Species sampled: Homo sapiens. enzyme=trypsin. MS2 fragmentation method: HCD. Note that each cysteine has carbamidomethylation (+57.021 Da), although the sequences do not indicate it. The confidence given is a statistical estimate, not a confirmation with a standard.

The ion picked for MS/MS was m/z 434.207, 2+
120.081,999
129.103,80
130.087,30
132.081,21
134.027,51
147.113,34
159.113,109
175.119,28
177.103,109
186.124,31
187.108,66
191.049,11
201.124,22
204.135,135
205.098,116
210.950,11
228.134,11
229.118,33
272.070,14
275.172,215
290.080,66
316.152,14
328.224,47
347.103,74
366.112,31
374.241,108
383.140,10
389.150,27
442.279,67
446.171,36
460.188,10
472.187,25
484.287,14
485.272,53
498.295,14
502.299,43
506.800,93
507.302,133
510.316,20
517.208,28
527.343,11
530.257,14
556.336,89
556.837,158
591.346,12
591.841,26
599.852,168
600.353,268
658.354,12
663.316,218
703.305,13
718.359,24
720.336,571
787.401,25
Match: FGCQ(deam)VAGK [99%]
Modifications: deamidation on Q4
Molecular formula: C37H58N10O12S
Monoisotopic mass: 866.3956 Da
Protein match: Ketohexokinase (KHK, P50053)
Species: Homo sapiens
Stretches of unproven order: C3-Q4
Identified fragments:
120.081	F immonium
129.103	y1-H2O
130.087	y1-NH3
147.113	y1
177.103	a2
186.124	y2-H2O
187.108	y2-NH3
201.124	int. Q(deam)V-CO
204.135	y2
205.098	b2
228.134	int. VAG
229.118	int. Q(deam)V
275.172	y3
290.080	int. CQ(deam)
347.103	int. GCQ(deam)
374.241	y4
389.150	int. CQ(deam)V
446.171	int. GCQ(deam)V
460.188	int. CQ(deam)VA
663.316	y6
703.305	y7-NH3
720.336	y7